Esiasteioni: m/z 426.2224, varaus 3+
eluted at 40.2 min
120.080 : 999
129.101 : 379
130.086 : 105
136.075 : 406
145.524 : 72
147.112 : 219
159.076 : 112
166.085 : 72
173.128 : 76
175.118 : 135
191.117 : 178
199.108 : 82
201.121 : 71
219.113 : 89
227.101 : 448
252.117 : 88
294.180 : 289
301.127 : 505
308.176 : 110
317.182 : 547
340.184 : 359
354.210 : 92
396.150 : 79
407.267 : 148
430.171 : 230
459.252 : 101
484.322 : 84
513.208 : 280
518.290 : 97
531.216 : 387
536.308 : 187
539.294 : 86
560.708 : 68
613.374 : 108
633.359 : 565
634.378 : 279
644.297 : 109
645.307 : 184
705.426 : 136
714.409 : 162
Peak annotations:
| m/z | ion |
|---|---|
| 147.112 | y1 |
| 294.180 | y2 |
| 407.267 | y3 |
| 536.308 | y4 |
| 633.359 | y5 |
| 317.182 | y5²⁺ |
| 301.127 | b2 |
| 430.171 | b3 |
| 531.216 | b4 |
| 644.297 | b5 |
| 129.101 | y1-H2O |
| 130.086 | y1-NH3 |
| 518.290 | y4-H2O |
| 308.176 | y5-H2O²⁺ |
| 513.208 | b4-H2O |
| 199.108 | int. PE-CO |
| 227.101 | int. PE |
| 340.184 | int. LPE |
| 120.080 | imm. F |
| 136.075 | imm. Y |
Candidate peptides:
1. YHETLPEIFK 99%
Mods: none
Theoretical neutral mass: 1275.6499 Da
Precursor mass error: -3.6 ppm
Share of listed intensity explained: 74%
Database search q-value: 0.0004
Protein match: Mediator of RNA polymerase II transcription subunit 20 (mdt-20, Q9N5A1)
Measured neutral mass: 1275.645 Da
Stretches of unproven order: Y1-H2

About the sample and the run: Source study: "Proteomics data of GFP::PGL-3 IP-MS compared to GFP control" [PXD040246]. Biological source: Caenorhabditis elegans. Recorded for this sample: material: embryos; treatment: heat stress (26 °C); extract: GFP-Trap immunoprecipitation. The peptides come from proteins digested with trypsin. Precursors were fragmented using HCD; instrument: Orbitrap Exploris 480.